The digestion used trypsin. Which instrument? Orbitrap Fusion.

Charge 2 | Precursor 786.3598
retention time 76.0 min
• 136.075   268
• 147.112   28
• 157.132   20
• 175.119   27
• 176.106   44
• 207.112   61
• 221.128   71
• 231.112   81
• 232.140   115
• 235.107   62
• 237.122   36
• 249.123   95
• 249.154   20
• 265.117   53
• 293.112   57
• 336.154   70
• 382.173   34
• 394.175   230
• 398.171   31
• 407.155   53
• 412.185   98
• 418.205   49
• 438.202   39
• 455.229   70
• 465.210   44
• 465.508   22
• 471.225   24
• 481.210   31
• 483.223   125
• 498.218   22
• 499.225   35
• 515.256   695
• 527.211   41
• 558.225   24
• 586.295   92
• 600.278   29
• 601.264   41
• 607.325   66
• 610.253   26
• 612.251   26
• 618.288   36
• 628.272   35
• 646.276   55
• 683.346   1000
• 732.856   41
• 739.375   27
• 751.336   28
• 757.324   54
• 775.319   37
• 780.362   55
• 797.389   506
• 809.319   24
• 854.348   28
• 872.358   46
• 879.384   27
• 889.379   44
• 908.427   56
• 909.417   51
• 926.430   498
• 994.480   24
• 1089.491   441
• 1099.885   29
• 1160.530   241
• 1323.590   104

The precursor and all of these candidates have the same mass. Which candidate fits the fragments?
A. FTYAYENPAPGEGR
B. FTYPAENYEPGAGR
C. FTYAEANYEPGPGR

The peptide is FTYAYENPAPGEGR (A).

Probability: 99%
Interpreted peaks: 683.346 (y7), 515.256 (y5), 797.389 (y8), 926.430 (y9), 1089.491 (y10), 136.075 (imm Y), 1160.530 (y11), 394.175 (b3-H2O), 483.223 (b4), 232.140 (y2), 1323.590 (y12), 412.185 (b3), 249.123 (b2), 586.295 (y6), 231.112 (b2-H2O), 221.128 (a2), 336.154 (int(TYA)), 455.229 (a4), 235.107 (int(YA)), 207.112 (int(YA-CO)), 293.112 (int(YE)), 908.427 (y9-H2O), 780.362 (y8-NH3), 757.324 (b6-H2O), 265.117 (int(TY)), 407.155 (int(YEN)), 418.205 (y4), 465.210 (b4-H2O), 889.379 (b7), 527.211 (int(YAYE)), 237.122 (int(TY-CO)), 628.272 (b5-H2O), 398.171 (int(YAY)), 175.119 (y1)